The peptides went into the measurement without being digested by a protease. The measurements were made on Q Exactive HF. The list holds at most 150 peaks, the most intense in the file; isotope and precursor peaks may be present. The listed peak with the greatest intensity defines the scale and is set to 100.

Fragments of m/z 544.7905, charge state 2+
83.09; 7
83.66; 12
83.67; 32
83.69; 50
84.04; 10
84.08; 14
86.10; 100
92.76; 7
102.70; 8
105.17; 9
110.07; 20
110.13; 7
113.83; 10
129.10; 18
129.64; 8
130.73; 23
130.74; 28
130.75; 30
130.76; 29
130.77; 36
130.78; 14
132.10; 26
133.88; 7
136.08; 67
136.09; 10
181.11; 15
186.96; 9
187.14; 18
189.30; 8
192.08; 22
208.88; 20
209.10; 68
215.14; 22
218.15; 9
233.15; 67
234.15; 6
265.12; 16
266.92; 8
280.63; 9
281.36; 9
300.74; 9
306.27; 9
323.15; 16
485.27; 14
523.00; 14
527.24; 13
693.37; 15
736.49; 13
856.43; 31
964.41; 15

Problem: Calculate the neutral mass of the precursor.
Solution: That works out to 1087.566 Da: (m/z − 1.00728) × 2.

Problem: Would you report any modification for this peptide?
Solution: No, nothing to report.

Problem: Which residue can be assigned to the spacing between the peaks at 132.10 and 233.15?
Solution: For a gap of 101.05, the match is threonine (T), with residue mass 101.05.

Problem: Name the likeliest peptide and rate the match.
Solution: AHNKEIYTI, confident

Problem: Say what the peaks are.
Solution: 84.04 (immonium E-H2O); 84.08 (immonium K-NH3); 86.10 (immonium L/I); 110.07 (immonium H); 132.10 (y1+); 136.08 (immonium Y); 181.11 (a2+); 209.10 (b2+); 215.14 (y2-H2O+); 233.15 (y2+); 234.15 (y2+ isotope); 265.12 (internal YT); 323.15 (b3+); 485.27 (internal NKEI); 693.37 (b6+); 856.43 (b7+)

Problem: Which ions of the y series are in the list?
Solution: y1 and y2.

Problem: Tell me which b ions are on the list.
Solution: b2, b3, b6 and b7.